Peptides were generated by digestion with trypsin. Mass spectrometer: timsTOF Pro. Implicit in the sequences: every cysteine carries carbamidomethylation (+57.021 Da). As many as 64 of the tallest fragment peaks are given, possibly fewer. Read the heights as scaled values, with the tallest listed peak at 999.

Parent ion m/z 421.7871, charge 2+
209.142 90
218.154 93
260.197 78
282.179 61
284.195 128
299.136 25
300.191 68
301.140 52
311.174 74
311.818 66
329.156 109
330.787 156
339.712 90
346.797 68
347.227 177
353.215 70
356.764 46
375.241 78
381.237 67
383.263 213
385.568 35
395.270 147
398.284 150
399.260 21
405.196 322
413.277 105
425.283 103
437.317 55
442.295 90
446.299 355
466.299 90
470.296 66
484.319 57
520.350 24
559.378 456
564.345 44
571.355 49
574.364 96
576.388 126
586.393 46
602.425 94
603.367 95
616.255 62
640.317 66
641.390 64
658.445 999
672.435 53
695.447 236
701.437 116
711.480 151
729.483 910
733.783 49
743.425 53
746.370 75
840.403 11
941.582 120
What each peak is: y2+ = 260.197 | internal-LVS-H2O = 282.179 | b3+ = 284.195 | internal-LVS = 300.191 | y3+ = 347.227 | internal-AVLV = 383.263 | internal-VLVS = 399.260 | parent-NH3++ = 413.277 | y4+ = 446.299 | y5+ = 559.378 | y6+ = 658.445 | y7+ = 729.483
Suggested sequence: IAVLVSLK
Probability correct: 99%
Other candidates: none
Formula: C40H75N9O10; Theoretical neutral mass: 841.5637 Da; Matched intensity: 48%; Cleavages seen: 6 of 7; Precursor neutral mass: 841.560 Da; Order not fixed by the main ion series: L7-K8